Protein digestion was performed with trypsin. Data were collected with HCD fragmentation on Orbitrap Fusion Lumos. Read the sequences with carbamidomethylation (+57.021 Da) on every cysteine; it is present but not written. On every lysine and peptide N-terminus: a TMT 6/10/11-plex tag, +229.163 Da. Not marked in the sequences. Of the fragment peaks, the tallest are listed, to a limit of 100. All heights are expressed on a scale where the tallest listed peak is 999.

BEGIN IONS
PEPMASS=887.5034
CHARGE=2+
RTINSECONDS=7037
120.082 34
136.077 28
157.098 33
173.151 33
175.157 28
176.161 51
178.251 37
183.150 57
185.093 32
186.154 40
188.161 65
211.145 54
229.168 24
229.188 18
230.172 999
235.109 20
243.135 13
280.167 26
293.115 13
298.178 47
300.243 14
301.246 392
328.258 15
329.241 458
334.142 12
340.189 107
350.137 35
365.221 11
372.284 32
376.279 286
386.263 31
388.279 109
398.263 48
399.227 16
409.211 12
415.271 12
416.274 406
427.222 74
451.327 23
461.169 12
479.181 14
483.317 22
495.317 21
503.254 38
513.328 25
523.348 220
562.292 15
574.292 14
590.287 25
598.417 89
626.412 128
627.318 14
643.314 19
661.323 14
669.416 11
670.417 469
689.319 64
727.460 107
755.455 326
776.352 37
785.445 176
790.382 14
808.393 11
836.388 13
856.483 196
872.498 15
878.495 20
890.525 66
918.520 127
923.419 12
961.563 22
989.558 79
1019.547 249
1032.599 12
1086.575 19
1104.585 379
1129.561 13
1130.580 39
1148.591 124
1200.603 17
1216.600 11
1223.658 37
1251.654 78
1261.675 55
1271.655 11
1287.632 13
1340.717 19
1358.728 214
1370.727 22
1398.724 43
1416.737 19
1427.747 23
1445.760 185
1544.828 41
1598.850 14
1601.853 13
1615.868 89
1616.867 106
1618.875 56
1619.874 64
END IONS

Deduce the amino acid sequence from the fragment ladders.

Given a precursor m/z of 887.5034 and a charge of 2+, the neutral mass equals 1772.992 Da.

Beginning at water plus a proton (19.018), read the y ions from the C-terminus:
y1 376.279: +357.261 = K(+229.16)
y2 523.348: +147.069 = F
y3 670.417: +147.069 = F
y4 785.445: +115.028 = D
y5 856.483: +71.038 = A
y6 1019.547: +163.064 = Y
y7 1148.591: +129.044 = E
y8 1261.675: +113.084 = L/I
y9 1358.728: +97.053 = P
y10 1445.760: +87.032 = S
From: last y ion; to: whole peptide (MH+); difference: 328.24 = V with the terminal +229.16

b ladder as read from the N-terminus, with a proton (1.007) as the base:
b1 329.241: +328.234 = V with the terminal +229.16
b2 416.274: +87.033 = S
b3 513.328: +97.054 = P
b4 626.412: +113.084 = L/I
b5 755.455: +129.043 = E
b6 918.520: +163.065 = Y
b7 989.558: +71.038 = A
b8 1104.585: +115.027 = D
b9 1251.654: +147.069 = F
b10 1398.724: +147.070 = F
Gap between the last b ion and the whole peptide (MH+, less water): 357.26 = K(+229.16)

VSPLEYADFFK matches; calculated mass 1772.975 Da. Telling L from I takes more than these masses.

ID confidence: 99%
Marked peaks: immonium F = 120.082; immonium Y = 136.077; internal SP-CO = 157.098; internal PL-CO = 183.150; internal SP = 185.093; internal PL = 211.145; intact tag = 230.172; internal YA = 235.109; internal LE = 243.135; internal SPL-H2O = 280.167; internal EY = 293.115; internal SPL = 298.178; a1 = 301.246; b1 = 329.241; internal ADF = 334.142; internal PLE = 340.189; internal YAD = 350.137; y1 = 376.279; a2 = 388.279; b2-H2O = 398.263; b2 = 416.274; internal SPLE = 427.222; internal EYAD = 479.181; b3-H2O = 495.317; internal PLEY = 503.254; b3 = 513.328; y2 = 523.348; internal PLEYA = 574.292; a4 = 598.417; b4 = 626.412; y3 = 670.417; internal PLEYAD = 689.319; a5 = 727.460; b5 = 755.455; y4 = 785.445; y5 = 856.483; prec-H2O 2+ = 878.495; a6 = 890.525; b6 = 918.520; a7 = 961.563; b7 = 989.558; y6 = 1019.547; b8-H2O = 1086.575; b8 = 1104.585; y7-H2O = 1130.580; y7 = 1148.591; a9 = 1223.658; b9 = 1251.654; y8 = 1261.675; y9-H2O = 1340.717; y9 = 1358.728; a10 = 1370.727; b10 = 1398.724; y10-H2O = 1427.747; y10 = 1445.760